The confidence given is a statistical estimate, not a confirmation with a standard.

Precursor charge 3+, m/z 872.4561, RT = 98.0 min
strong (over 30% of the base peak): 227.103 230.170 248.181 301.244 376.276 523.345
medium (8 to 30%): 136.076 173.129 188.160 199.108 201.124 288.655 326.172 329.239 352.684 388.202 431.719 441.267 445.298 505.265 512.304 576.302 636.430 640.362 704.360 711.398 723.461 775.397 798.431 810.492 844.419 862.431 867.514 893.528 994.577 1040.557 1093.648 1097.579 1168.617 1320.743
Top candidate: [+229.1629]-M[+15.9949]QAQASIEGAPEVTM[+15.9949]SSLFK[+229.1629] [99%]
Modified residues: a TMT 6/10/11-plex tag on the N-terminus, oxidation on M1, oxidation on M15 and a TMT 6/10/11-plex tag on K20; Precursor error: +2.9 ppm; Explained intensity: 66%; Bonds covered: 10 of 19; Taxon: Mus musculus; Measured neutral mass: 2614.346 Da; Order not fixed by the main ion series: M1-Q2, I7-M15
Labelled peaks: 376.28 y1, 523.35 y2, 636.43 y3, 723.46 y4, 810.49 y5, 505.27 b2, 576.30 b3, 704.36 b4, 775.40 b5, 862.43 b6, 893.53 y6-CH4SO, 994.58 y7-CH4SO, 1040.56 y7-H2O, 1093.65 y8-CH4SO, 441.27 b2-CH4SO, 512.30 b3-CH4SO, 640.36 b4-CH4SO, 711.40 b5-CH4SO, 798.43 b6-CH4SO, 844.42 b6-H2O, 1097.58 b9-CH4SO, 1168.62 b10-CH4SO, 326.17 PEV internal, 230.17 tag ion

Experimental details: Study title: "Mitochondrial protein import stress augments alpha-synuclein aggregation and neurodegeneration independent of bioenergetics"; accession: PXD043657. Taxonomy: Mus musculus. Recorded for this sample: material: spinal cord, Triton X-100 insoluble fraction; extract: 0.5% Triton X-100 insoluble fraction. The protease here was trypsin. The spectra were recorded on Orbitrap Fusion Lumos.